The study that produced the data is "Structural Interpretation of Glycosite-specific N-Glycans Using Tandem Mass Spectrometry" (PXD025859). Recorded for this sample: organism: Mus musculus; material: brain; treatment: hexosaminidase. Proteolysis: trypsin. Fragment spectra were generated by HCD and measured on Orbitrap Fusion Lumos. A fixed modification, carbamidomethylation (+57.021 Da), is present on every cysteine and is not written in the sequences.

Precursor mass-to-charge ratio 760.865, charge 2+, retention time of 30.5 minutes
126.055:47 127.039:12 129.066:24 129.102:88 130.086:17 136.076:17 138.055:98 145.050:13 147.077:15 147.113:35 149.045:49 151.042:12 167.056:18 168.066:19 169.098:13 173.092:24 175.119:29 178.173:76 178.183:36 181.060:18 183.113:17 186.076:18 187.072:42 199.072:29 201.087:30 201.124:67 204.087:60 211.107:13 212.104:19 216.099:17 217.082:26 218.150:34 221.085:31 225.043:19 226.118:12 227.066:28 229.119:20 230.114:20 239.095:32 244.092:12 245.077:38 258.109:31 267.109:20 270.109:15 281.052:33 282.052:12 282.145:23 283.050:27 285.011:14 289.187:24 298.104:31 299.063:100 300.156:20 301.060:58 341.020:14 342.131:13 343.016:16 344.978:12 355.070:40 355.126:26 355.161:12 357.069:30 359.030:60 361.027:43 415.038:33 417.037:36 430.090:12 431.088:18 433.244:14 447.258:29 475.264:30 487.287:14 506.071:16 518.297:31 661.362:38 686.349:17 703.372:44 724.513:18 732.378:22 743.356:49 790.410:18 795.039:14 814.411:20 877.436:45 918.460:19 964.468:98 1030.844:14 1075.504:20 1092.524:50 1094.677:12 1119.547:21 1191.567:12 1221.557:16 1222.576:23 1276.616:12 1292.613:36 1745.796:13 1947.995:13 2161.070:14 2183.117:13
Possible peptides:
1. EVAEQSSESVQTAR - high, 99%
PTMs: none | Chemical formula: C60H101N19O27 | Calculated mass: 1519.7114 Da | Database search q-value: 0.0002 | Taxon: Mus musculus | Precursor neutral mass: 1519.715 Da | Order not fixed by the main ion series: E1-V2, S9-V10, Q11-A13
Peak labels:
175.119  y1
201.124  a2
211.107  b2-H2O
229.119  b2
282.145  b3-H2O
300.156  b3
475.264  y4
661.362  y6
790.410  y7
877.436  y8
964.468  y9
1075.504  y10-NH3
1092.524  y10
1221.557  y11
1292.613  y12
Likely also present: EDAGEYECHASNSQGQASAAAK [z=3] - y1 147.113, y2 218.150, b2 245.077, y3 289.187, y5 447.258, y6 518.297, y8 703.372, y10 918.460, y12 1119.547